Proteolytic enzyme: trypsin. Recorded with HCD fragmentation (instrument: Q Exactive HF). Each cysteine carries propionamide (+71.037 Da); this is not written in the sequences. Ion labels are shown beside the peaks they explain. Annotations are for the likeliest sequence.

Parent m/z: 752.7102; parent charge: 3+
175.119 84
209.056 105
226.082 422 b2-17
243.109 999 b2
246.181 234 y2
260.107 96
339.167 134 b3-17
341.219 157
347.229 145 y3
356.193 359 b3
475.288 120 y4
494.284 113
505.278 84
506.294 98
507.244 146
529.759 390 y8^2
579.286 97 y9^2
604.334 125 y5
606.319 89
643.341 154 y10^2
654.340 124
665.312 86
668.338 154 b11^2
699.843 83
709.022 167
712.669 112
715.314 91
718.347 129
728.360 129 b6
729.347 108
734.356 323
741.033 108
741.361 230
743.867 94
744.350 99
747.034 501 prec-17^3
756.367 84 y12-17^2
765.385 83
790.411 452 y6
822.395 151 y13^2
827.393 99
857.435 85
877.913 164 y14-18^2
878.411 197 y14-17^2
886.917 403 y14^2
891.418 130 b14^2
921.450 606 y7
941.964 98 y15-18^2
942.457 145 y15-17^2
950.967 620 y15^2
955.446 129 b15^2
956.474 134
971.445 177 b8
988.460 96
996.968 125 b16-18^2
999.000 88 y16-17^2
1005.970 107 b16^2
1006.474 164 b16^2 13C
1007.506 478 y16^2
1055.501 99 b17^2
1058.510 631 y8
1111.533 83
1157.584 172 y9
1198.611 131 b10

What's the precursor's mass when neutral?
With 1.00728 as the proton mass, (m/z − 1.00728) × 3 = 2255.109 Da.

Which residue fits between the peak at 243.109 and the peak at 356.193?
Here the gap is 113.084, a match for leucine or isoleucine (L/I) with its residue mass of 113.084.

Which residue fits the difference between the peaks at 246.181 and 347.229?
That is a gap of 101.048, so it matches threonine (T) (residue mass 101.048).

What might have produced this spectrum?
NQLKEDQDKVHMWEQTVK
Est. probability: 99%
Not ruled out: none